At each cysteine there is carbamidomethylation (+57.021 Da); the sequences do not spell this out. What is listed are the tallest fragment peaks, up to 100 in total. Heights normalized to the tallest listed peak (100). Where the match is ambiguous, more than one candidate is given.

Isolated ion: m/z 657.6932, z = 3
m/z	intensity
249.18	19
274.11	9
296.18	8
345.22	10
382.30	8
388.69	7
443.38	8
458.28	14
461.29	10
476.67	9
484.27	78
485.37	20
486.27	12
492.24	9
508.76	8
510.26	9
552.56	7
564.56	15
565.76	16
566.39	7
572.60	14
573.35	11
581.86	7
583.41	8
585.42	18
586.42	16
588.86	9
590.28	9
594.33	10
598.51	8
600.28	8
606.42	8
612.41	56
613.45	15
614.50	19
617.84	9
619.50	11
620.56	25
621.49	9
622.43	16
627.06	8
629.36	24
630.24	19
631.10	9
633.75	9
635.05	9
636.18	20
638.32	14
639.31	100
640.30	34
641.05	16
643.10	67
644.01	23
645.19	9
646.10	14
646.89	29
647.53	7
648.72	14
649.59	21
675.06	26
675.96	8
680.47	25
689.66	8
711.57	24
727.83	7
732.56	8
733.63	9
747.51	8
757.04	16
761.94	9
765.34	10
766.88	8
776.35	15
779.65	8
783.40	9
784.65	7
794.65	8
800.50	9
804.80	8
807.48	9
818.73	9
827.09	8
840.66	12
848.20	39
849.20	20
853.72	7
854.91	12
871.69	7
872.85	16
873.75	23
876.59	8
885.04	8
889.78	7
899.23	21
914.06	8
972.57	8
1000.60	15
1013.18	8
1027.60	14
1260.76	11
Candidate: LLSFPLEAEMEVQPLVR
Probability: 99%
Modified residues: none; Monoisotopic mass: 1970.0547 Da; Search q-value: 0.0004; From protein: Pentapeptide repeat-containing protein (Tb10.6k15.3060, Q38AK5); Position in protein: 61-77; Precursor neutral mass: 1970.058 Da
Ion assignments: {"y2": 274.11, "b3-H2O": 296.18, "b4-H2O": 443.38, "b4": 461.29, "y4": 484.27, "y4 13C": 485.37, "b10++": 566.39, "y5": 612.41, "y5 13C": 613.45, "b12++": 680.47, "y6": 711.57, "b7": 800.50, "y7 or b15-H2O++": 840.66, "b8": 871.69, "b16++": 899.23, "b9": 1000.60, "b11": 1260.76}

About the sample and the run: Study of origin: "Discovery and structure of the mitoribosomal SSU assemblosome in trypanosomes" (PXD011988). The sample comes from Trypanosoma brucei brucei TREU927. Sample details: strain: TREU927; material: affinity-purified mitoribosomal small subunit assembly intermediate. Protease: trypsin. Tandem mass spectra were obtained on LTQ Orbitrap Elite. Low-resolution MS/MS; allow 0.5 m/z on fragment masses.